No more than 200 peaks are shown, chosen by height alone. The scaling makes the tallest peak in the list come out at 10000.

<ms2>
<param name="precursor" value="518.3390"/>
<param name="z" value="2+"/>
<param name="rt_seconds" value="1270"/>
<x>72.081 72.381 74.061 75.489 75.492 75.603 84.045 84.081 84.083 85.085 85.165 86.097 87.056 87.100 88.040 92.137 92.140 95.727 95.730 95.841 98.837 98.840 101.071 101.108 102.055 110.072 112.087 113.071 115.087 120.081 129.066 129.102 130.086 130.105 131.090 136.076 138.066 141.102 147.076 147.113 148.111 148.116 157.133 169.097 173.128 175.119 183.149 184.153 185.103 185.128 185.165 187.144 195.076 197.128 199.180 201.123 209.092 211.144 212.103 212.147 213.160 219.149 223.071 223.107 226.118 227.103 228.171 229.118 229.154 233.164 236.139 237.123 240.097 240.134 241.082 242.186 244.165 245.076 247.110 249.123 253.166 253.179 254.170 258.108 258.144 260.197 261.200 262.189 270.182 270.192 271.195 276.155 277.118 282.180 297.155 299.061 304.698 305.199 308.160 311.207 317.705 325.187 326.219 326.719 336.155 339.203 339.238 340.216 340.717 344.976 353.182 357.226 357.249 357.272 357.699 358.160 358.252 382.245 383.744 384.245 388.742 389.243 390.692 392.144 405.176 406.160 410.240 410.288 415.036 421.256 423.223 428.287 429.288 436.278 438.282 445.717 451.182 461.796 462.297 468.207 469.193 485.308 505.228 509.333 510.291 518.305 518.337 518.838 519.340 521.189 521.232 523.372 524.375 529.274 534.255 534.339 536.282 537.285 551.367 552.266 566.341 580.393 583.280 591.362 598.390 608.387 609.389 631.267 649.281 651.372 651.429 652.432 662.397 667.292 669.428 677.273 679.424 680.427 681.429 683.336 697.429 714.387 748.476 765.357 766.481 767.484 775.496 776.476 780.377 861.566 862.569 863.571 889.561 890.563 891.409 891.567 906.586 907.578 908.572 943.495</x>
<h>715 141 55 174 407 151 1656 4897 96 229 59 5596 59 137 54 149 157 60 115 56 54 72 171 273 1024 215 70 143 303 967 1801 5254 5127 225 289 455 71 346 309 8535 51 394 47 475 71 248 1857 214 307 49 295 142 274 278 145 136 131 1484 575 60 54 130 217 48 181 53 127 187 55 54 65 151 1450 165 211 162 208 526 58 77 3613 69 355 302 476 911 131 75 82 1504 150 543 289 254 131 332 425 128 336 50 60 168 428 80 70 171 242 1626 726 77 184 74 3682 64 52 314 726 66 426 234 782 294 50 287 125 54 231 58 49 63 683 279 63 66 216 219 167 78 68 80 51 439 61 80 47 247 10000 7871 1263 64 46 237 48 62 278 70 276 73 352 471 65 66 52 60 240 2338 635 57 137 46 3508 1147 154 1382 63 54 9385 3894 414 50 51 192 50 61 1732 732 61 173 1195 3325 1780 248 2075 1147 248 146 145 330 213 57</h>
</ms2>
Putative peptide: LRPALGAPLK
How sure: secure
Modifications: none
Theoretical neutral mass: 1034.6600 Da
Mass error: +3.3 ppm
Cleavages seen: 9 of 9
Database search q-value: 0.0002
From protein: Biotin and thiamin synthesis associated (Cthe_0654, A3DD60)
Protein positions: 268-277
Organism: Acetivibrio thermocellus
Order not shown by the fragments: none
Assigned peaks: [(518.337, "p++"), (679.424, "b7"), (147.113, "y1"), (518.838, "p++ isotope"), (86.097, "Imm-L/I"), (129.102, "y1-H2O"), (130.086, "y1-NH3"), (84.081, "Imm-K-NH3"), (680.427, "b7 isotope"), (357.249, "y3"), (253.166, "b2-NH3"), (651.429, "a7"), (861.566, "a9"), (608.387, "b6"), (889.561, "b9"), (183.149, "PL-CO internal"), (129.066, "GA internal"), (862.569, "a9 isotope"), (766.481, "y8"), (340.216, "b7++"), (270.192, "b2"), (211.144, "PL internal"), (519.340, "p++ 2nd isotope"), (652.432, "a7 isotope"), (890.563, "b9 isotope"), (260.197, "y2"), (388.742, "b8++"), (767.484, "y8 isotope"), (340.717, "b7++ isotope"), (609.389, "b6 isotope"), (169.097, "PA internal"), (485.308, "y5"), (383.744, "y8++"), (304.698, "b6++"), (681.429, "b7 2nd isotope"), (148.116, "y1 isotope"), (254.170, "b2-NH3 isotope"), (551.367, "b5"), (141.102, "PA-CO internal"), (389.243, "b8++ isotope"), (131.090, "y1-NH3 isotope"), (428.287, "y4"), (101.108, "Imm-K"), (282.180, "PAL internal"), (863.571, "a9 2nd isotope"), (339.238, "y3-H2O"), (598.390, "y6"), (523.372, "a5"), (384.245, "y8++ isotope"), (410.240, "PALGA internal"), (85.085, "Imm-K-NH3 isotope"), (130.105, "y1-H2O isotope"), (438.282, "b4"), (184.153, "PL-CO internal isotope"), (226.118, "GAP internal"), (776.476, "b8"), (339.203, "PALG internal"), (101.071, "GA-CO internal"), (242.186, "y2-H2O"), (662.397, "b7-NH3"), (271.195, "b2 isotope"), (891.567, "b9 2nd isotope"), (87.100, "Imm-L/I isotope"), (261.200, "y2 isotope"), (305.199, "b6++ isotope"), (509.333, "p-H2O++"), (461.796, "y9++"), (534.339, "b5-NH3"), (112.087, "Imm-R-NH3"), (462.297, "y9++ isotope"), (580.393, "a6"), (436.278, "b9-H2O++"), (421.256, "b4-NH3"), (669.428, "y7"), (429.288, "y4 isotope"), (212.147, "PL internal isotope"), (591.362, "b6-NH3"), (410.288, "a4"), (185.128, "AL internal"), (524.375, "a5 isotope"), (157.133, "AL-CO internal")]

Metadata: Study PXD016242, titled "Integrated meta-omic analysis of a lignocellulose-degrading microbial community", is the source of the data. Protein digestion was performed with trypsin. Fragmentation was carried out by HCD, with Q Exactive as the instrument.